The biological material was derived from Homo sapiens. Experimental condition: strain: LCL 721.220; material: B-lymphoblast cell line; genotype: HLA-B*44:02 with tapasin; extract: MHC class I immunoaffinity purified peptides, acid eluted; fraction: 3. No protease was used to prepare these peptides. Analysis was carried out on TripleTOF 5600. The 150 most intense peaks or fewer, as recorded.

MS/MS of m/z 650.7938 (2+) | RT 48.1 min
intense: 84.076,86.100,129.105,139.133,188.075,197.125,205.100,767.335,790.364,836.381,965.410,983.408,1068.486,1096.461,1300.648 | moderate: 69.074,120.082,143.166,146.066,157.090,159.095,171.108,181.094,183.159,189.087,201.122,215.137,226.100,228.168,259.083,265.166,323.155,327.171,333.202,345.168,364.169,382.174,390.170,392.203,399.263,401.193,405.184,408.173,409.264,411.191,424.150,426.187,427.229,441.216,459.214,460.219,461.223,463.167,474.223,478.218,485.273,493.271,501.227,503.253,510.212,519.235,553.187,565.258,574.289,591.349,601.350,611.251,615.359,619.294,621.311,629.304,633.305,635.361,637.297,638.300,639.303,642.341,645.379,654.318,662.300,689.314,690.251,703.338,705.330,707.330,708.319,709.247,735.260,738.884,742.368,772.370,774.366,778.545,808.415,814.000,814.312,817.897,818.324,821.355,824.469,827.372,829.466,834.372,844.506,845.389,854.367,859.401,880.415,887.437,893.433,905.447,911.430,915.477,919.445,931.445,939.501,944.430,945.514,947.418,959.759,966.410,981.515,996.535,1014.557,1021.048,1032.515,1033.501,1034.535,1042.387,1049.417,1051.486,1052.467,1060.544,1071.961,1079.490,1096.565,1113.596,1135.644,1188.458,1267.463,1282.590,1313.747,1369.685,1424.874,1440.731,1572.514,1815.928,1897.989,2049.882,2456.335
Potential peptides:
  SEKNTFM[Oxidation]EIW (almost certain, 99%)
Modified residues: oxidation on M7 | Formula: C58H85N13O19S | Monoisotopic mass: 1299.5805 Da | Precursor mass error: -5.8 ppm | Explained intensity: 15% | Cleavages seen: 5 of 9 | Organism: Homo sapiens | Precursor neutral mass: 1299.573 Da
Peak assignments:
imm. F: 120.082
a2+: 189.087
y1+: 205.100
b6-H2O++: 345.168
b4+: 459.214
b6-H2O+: 689.314
b6+: 707.330
b7-CH4SO+: 790.364
b7+: 854.367
b8-H2O+: 965.410
b8-H2O+ M+1: 966.410
b8+: 983.408